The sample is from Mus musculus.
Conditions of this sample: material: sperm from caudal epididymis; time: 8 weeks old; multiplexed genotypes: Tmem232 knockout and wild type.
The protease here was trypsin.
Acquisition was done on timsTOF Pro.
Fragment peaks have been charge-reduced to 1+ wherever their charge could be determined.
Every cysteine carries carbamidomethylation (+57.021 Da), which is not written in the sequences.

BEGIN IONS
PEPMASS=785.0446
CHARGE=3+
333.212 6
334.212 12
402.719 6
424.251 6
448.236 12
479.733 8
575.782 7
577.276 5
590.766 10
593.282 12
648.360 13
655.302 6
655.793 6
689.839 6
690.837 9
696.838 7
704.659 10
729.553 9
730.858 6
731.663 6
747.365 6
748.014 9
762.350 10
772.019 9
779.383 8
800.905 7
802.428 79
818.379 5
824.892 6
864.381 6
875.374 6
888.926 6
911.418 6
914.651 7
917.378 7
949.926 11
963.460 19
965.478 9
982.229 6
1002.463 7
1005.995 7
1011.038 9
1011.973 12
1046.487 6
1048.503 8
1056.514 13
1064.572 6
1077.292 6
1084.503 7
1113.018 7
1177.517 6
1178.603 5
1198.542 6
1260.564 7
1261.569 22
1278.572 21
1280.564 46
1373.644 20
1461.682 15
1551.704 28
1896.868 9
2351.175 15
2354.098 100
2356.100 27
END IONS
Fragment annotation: 333.212 -> y3, 448.236 -> y4, 648.360 -> y6, 779.383 -> prec-NH3+++, 802.428 -> y8, 824.892 -> b14++, 911.418 -> b8, 1048.503 -> b9, 1177.517 -> b10, 1260.564 -> b11-H2O, 1278.572 -> b11, 1373.644 -> b12-H2O, 1551.704 -> b13, 1896.868 -> y17
Leading candidate: LETLHDAMHETLCPGVTDVSK (firm, 99%)
Modifications: only the fixed ones
Formula: C99H161N27O35S2
Calculated mass: 2352.1090 Da
Mass error: +1.3 ppm
From protein: Collagen alpha-3(VI) chain (Col6a3, E9PWQ3)
Peptide ends: one end was not made by the enzyme
Order not fixed by the main ion series: L1-L4, H5-M8, L12-C13, V16-T17, V19-K21